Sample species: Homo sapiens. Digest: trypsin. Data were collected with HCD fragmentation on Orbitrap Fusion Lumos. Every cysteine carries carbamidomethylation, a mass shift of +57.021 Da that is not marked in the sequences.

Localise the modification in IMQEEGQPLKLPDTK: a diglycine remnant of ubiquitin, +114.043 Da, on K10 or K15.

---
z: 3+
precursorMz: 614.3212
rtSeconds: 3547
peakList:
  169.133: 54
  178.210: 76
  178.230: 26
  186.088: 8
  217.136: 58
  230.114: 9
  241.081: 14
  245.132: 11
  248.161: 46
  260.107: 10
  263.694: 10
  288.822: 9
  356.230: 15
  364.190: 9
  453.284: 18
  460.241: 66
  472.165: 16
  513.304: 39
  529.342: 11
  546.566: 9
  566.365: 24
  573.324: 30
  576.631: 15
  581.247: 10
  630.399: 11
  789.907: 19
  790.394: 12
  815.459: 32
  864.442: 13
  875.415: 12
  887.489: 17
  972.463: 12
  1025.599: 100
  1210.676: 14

Modified at K10: IMQEEGQPLK[GG]LPDTK. Placement on K10 fits y2+ at 248.161, y4+ at 460.241 and y5+ at 573.324; placement on K15 does not.

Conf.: almost certain
Assignments: 1025.60 y8+ | 460.24 y4+ | 217.14 a2+ | 248.16 y2+ | 513.30 y8++ | 815.46 y6+ | 573.32 y5+ | 566.37 PLK[GG]L internal | 789.91 y13-H2O++ | 453.28 PLK[GG] internal | 356.23 LK[GG] internal | 1210.68 y10+ | 864.44 y14++ | 245.13 b2+ | 260.11 MQ internal | 186.09 GQ internal